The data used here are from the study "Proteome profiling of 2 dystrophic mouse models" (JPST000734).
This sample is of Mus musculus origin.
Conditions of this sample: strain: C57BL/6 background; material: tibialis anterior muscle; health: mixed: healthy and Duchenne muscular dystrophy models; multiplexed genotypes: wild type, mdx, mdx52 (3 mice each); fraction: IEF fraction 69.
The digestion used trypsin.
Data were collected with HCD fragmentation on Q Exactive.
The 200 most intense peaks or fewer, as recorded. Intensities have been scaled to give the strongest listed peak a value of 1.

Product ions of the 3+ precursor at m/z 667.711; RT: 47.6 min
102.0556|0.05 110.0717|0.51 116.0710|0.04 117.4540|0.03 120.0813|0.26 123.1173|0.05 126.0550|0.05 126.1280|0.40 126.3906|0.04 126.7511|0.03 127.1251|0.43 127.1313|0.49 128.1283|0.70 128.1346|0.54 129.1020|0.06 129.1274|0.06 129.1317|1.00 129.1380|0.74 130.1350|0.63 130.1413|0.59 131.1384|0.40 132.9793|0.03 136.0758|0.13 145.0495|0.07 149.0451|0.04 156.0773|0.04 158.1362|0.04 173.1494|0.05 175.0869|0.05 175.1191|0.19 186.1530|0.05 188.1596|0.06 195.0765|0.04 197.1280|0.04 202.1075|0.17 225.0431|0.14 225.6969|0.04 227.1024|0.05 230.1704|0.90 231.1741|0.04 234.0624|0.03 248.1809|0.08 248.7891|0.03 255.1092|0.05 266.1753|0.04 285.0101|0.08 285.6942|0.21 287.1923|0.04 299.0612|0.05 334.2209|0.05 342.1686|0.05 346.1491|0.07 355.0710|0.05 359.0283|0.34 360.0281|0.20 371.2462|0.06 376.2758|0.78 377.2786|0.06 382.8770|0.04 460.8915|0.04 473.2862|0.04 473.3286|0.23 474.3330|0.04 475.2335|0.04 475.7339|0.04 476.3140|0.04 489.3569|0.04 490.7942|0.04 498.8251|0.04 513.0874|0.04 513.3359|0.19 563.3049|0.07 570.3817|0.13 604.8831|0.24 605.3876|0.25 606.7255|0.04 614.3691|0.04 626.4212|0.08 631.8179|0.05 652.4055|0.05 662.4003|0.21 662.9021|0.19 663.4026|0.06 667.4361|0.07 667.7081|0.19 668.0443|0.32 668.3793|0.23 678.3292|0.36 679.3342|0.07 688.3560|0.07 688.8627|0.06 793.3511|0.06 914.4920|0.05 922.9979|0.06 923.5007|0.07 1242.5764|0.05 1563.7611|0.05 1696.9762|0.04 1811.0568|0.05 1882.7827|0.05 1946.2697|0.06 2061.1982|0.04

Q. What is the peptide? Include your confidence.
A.
1) (+229.16)-GFEDDRIEALLHK(+229.16)	near certain

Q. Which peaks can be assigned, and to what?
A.
reporter ion: 129.13
whole tag: 230.17
y1: 376.28
reporter ion: 129.14
reporter ion: 128.13
reporter ion: 130.14
reporter ion: 130.14
reporter ion: 128.13
imm(H): 110.07
reporter ion: 127.13
reporter ion: 127.13
reporter ion: 126.13
reporter ion: 131.14
b4: 678.33
prec(3+)+i: 668.04
imm(F): 120.08
y8(2+)+i: 605.39
y8(2+): 604.88
prec(3+)+2i: 668.38
y9(2+): 662.40
y2: 513.34
prec(3+): 667.71
y9(2+)+i: 662.90
y3: 626.42
b3: 563.30
b4+i: 679.33
b10(2+): 688.36
y9(2+)+2i: 663.40
b5: 793.35
reporter ion: 129.13
y1+i: 377.28
b10(2+)+i: 688.86
imm(E): 102.06
b9(2+): 631.82
b6(2+)+i: 475.73
b6(2+): 475.23
b1: 287.19
whole tag+i: 231.17

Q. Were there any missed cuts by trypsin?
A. The count is 1, after R6.

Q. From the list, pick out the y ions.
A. y1, y2, y3, y8 and y9.

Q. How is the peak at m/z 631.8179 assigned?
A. m/z 631.8179, ion b9(2+), the first 9 residues (GFEDDRIEA), charge 2+.

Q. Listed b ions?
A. b1, b3, b4, b5, b6, b9 and b10.